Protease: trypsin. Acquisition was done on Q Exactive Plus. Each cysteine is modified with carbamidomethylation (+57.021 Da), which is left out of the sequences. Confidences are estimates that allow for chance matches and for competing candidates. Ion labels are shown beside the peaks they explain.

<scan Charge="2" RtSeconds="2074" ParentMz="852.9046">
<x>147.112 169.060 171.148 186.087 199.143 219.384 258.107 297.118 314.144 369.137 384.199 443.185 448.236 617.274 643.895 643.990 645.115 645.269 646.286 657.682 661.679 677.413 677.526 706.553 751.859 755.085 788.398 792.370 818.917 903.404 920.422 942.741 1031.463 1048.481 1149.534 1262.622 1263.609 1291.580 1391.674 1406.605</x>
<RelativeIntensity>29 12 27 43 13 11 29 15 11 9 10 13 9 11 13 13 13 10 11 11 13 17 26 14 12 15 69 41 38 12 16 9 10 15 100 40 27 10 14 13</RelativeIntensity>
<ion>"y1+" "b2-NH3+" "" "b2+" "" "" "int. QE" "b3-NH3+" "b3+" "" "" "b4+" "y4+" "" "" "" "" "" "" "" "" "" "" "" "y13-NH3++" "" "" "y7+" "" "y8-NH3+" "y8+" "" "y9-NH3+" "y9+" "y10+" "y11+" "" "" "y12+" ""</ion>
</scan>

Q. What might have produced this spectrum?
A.
1) GQQELTQQTNEETAK (confidence 0.99)

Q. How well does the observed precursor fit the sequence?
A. Calculated m/z 852.9054 implies an error of -0.9 ppm.

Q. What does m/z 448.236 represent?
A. The peak at m/z 448.236 is assigned to y4+, which represents the last 4 residues (ETAK), charge 1+.